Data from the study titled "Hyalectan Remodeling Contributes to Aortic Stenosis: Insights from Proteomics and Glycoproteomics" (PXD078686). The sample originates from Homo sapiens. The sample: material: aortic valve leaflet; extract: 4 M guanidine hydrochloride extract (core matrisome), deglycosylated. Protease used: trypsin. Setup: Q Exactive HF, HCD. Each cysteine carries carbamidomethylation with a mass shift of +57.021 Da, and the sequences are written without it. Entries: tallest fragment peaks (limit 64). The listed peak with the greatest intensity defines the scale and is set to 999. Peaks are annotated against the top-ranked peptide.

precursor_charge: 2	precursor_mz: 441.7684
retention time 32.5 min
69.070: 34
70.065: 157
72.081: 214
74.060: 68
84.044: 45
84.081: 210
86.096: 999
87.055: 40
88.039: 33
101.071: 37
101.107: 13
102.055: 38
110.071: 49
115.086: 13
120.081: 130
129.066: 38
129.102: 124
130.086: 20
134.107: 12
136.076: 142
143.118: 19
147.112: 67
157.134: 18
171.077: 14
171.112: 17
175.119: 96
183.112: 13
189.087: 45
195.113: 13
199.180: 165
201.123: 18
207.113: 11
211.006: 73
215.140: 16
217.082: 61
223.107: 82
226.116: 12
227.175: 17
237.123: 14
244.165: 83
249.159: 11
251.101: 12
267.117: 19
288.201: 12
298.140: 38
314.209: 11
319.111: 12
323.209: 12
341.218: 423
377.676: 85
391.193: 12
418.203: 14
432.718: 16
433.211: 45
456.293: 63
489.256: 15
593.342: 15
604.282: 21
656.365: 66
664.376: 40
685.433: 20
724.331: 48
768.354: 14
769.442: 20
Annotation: 147.11 y1 +K, 244.17 y2 +P, 341.22 y3 +P, 656.37 y6 +DSI, 769.44 y7 +L, 227.18 b2 +IL, 129.10 y1-H2O, 130.09 y1-NH3, 323.21 y3-H2O, 199.18 a2, 314.21 a3, 183.11 internal SI-H2O, 195.11 internal PP, 201.12 internal SI, 70.07 immonium P, 84.08 immonium K-NH3, 86.10 immonium L/I, 88.04 immonium D, 101.11 immonium K
Candidates, best first:
#1 ILDSIPPK (confident, 98%)
Molecular formula: C41H71N9O12 | Calculated mass: 881.5222 Da | Mass error: +0.0 ppm | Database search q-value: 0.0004 | Species: Homo sapiens | Measured neutral mass: 881.522 Da | Residues the ladder does not order: D3-I5